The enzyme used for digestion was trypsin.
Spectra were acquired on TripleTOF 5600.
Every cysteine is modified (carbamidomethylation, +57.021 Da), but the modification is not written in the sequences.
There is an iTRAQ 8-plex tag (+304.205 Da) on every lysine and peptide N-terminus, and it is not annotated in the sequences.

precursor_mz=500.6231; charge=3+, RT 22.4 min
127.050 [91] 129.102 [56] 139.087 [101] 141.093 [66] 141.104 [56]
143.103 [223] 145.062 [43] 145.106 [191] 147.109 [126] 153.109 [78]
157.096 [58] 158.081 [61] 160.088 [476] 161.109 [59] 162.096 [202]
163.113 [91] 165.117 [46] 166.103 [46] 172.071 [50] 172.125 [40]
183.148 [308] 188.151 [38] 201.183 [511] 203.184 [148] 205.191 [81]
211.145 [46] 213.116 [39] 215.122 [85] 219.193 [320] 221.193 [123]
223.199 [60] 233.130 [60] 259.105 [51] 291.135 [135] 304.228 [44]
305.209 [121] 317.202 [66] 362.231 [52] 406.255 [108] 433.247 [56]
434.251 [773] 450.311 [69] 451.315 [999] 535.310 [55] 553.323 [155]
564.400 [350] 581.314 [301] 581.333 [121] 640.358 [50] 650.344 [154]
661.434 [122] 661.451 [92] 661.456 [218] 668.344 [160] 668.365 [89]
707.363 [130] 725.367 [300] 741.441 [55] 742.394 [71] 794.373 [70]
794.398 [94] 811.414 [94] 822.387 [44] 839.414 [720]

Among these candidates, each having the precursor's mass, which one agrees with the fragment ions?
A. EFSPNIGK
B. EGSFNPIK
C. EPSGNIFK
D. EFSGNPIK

D, EFSGNPIK.

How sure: 99%
Explained peaks: 451.315 y1, 434.251 b1, 839.414 b5, 564.400 y2, 183.148 PI-CO internal, 725.367 b4, 661.456 y3, 553.323 a2, 650.344 b3-H2O, 707.363 b4-H2O, 581.333 b2, 305.209 tag ion, 406.255 a1, 127.050 SG-H2O internal, 668.365 b3, 172.071 GN internal, 640.358 a3, 211.145 PI internal, 822.387 b5-NH3, 145.062 SG internal